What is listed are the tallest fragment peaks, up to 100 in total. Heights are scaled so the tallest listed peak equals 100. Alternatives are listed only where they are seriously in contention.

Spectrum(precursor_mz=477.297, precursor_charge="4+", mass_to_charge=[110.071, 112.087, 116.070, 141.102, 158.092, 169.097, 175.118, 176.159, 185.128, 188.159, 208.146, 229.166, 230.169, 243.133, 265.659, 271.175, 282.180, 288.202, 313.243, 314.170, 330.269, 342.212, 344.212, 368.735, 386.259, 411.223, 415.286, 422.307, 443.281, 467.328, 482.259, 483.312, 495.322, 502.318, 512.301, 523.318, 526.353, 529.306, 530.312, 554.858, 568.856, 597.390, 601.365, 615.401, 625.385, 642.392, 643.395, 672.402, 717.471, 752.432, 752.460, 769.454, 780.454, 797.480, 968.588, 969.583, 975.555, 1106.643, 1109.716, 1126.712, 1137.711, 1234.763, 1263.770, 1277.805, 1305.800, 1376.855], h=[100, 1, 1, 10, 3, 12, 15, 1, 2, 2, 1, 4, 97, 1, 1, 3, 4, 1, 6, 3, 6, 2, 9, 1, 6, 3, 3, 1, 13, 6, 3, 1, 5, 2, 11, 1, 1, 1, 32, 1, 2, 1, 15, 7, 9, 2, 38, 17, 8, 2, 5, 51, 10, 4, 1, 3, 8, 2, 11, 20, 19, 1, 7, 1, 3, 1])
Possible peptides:
* [+229.1629]-NVSLHK[+229.1629]PALEALR: 99%
Molecular formula: C80[13C]8H150N22[15N]2O22
Theoretical neutral mass: 1905.1566 Da
Bond coverage: 10 of 12
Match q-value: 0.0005
Species: Nematostella vectensis
Residues the ladder does not order: L9-A11
Interpreted peaks: 175.118 y1, 288.202 y2, 601.365 y5, 672.402 y6, 769.454 y7, 1126.712 y8, 1263.770 y9, 1376.855 y10, 344.212 b1, 443.281 b2, 530.312 b3, 643.395 b4, 780.454 b5, 1137.711 b6, 1234.763 b7, 1305.800 b8, 158.092 y1-NH3, 271.175 y2-NH3, 342.212 y3-NH3, 752.432 y7-NH3, 554.858 y8-H2O^2, 512.301 b3-H2O, 625.385 b4-H2O, 415.286 a2, 502.318 a3, 615.401 a4, 752.460 a5, 1109.716 a6, 1277.805 a8, 141.102 int PA-CO, 169.097 int PA, 185.128 int AL, 243.133 int LE, 282.180 int PAL, 314.170 int ALE, 411.223 int PALE, 467.328 int HK[+229.1629]-CO, 482.259 int PALEA, 495.322 int HK[+229.1629], 526.353 int K[+229.1629]PA, 110.071 imm H, 112.087 imm R-NH3, 230.169 intact tag

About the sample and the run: The material is from Nematostella vectensis. Conditions of this sample: material: decellularized mesoglea (extracellular matrix). Cleaved with trypsin. The experiment used Q Exactive as its mass spectrometer.